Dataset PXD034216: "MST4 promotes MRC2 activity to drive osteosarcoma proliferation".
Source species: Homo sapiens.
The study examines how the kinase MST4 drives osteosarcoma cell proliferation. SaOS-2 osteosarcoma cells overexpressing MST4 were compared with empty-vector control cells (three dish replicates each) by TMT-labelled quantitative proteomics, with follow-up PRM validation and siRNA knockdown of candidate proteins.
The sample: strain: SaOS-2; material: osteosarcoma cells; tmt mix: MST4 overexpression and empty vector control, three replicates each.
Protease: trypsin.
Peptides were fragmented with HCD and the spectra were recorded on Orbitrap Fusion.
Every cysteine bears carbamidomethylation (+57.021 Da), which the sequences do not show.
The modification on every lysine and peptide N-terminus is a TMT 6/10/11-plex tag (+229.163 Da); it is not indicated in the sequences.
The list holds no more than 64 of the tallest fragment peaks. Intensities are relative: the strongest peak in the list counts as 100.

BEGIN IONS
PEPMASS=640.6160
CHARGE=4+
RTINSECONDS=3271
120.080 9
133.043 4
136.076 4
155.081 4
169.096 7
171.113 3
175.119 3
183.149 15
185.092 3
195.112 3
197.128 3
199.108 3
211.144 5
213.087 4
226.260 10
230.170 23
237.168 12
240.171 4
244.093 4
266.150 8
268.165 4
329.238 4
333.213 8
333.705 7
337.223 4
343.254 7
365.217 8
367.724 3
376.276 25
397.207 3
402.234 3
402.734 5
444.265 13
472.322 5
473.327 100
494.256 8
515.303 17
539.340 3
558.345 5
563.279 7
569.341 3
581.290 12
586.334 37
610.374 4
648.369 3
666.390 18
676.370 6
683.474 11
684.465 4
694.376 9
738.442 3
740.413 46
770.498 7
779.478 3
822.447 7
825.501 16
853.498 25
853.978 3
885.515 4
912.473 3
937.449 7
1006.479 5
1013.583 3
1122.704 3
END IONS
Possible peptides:
1) VDAAPGIPPAVESIQDSPLPK, secure
Mods: only the fixed ones; Error: -0.5 ppm; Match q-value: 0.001; Protein: Tubulin-specific chaperone C (TBCC, Q15814); Residues: 152-172; Species: Homo sapiens; Measured neutral mass: 2558.435 Da
What each peak is: {"376.276": "y1 +K", "473.327": "y2 +P", "237.168": "y2^2+", "770.498": "y5 +SPL", "885.515": "y6 +D", "1013.583": "y7 +Q", "853.978": "y14^2+", "329.238": "b1 +V", "444.265": "b2 +D", "515.303": "b3 +A", "586.334": "b4 +A", "740.413": "b6 +PG", "853.498": "b7 +I", "558.345": "a4", "825.501": "a7", "155.081": "internal-PG", "169.096": "internal-AP", "171.113": "internal-GI", "183.149": "internal-IP-CO", "185.092": "internal-SP", "195.112": "internal-PP", "211.144": "internal-IP", "244.093": "internal-QD", "266.150": "internal-PPA", "268.165": "internal-PGI", "365.217": "internal-PGIP", "397.207": "internal-PAVE", "581.290": "internal-PPAVES", "230.170": "whole tag"}